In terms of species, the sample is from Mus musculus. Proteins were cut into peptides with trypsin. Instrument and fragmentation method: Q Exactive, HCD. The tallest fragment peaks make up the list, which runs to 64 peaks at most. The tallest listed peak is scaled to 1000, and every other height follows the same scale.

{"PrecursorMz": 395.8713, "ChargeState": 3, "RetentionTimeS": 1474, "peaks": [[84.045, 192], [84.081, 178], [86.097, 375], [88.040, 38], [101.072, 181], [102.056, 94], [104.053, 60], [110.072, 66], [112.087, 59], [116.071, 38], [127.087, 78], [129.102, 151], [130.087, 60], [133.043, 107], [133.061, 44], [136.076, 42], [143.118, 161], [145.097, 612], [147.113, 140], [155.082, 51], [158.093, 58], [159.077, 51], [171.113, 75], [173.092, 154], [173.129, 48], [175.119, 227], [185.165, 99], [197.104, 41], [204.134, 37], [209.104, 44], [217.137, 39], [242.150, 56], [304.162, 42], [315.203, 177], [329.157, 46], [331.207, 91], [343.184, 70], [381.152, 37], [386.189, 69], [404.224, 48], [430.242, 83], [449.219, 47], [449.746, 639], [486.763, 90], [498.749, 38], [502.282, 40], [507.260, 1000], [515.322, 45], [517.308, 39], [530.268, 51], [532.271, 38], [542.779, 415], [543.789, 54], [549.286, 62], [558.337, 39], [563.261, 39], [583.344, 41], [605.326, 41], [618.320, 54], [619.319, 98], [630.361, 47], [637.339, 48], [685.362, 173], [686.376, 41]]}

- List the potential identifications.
  TADGRPQEVGR
Confidence in the match: confident

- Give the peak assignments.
  175.119: y(1), 331.207: y(3), 685.362: y(6), 343.184: y(6)^2, 449.746: y(8)^2, 507.260: y(9)^2, 542.779: y(10)^2, 173.092: b(2), 158.093: y(1)-NH3, 498.749: y(9)-NH3^2, 155.082: b(2)-H2O, 145.097: a(2), 329.157: int. DGR, 84.045: immonium E-H2O, 88.040: immonium D, 101.072: immonium Q, 102.056: immonium E, 112.087: immonium R-NH3